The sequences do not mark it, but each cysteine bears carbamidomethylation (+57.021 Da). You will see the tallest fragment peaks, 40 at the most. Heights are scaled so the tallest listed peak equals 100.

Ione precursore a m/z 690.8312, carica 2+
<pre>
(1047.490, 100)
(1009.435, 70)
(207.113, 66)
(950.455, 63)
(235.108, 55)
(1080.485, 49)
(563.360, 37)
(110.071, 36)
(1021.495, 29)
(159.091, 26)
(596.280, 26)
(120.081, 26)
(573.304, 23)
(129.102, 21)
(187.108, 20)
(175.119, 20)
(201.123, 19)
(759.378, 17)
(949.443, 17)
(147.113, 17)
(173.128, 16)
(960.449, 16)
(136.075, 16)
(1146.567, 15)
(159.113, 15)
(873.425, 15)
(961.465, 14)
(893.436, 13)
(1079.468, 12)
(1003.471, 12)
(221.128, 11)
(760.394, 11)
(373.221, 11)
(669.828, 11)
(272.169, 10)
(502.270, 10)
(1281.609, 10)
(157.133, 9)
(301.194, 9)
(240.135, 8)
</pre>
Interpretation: SFVSSNWAETPR
How sure: 99%
Modified residues: none; Elemental formula: C61H89N17O20; Calculated monoisotopic mass: 1379.6470 Da; Precursor error: +0.6 ppm; Matched intensity: 45%; Bonds covered: 10 of 11; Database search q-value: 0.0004; From protein: RecQ-like DNA helicase BLM (BLM, P54132); Location: 499-510; Organism: Homo sapiens; Order not fixed by the main ion series: S1-F2
Annotation:
ion	m/z
immonium F	120.081
immonium W	159.091
internal-VS-CO	159.113
y1	175.119
internal-VS	187.108
a2	207.113
b2	235.108
y2	272.169
y3	373.221
y4	502.270
y5	573.304
y6	759.378
y7	873.425
y8	960.449
y9	1047.490
y10	1146.567

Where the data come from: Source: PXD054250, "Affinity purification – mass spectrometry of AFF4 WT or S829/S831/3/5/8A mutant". Sample organism: Homo sapiens. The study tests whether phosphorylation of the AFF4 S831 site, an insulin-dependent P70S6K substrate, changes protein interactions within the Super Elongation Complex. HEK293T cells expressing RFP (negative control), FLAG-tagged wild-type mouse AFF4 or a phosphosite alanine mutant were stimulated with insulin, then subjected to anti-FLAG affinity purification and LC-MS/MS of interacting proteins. Conditions of this sample: strain: HEK293T; material: cells; treatment: insulin; dose: 100 nM; time: 30 min; extract: anti-FLAG immunoprecipitation. The protein sample was treated with trypsin for digestion. The peptides were measured on Orbitrap Fusion Lumos. Multiply charged fragments may be listed at their singly charged m/z, since the data were charge-deconvoluted.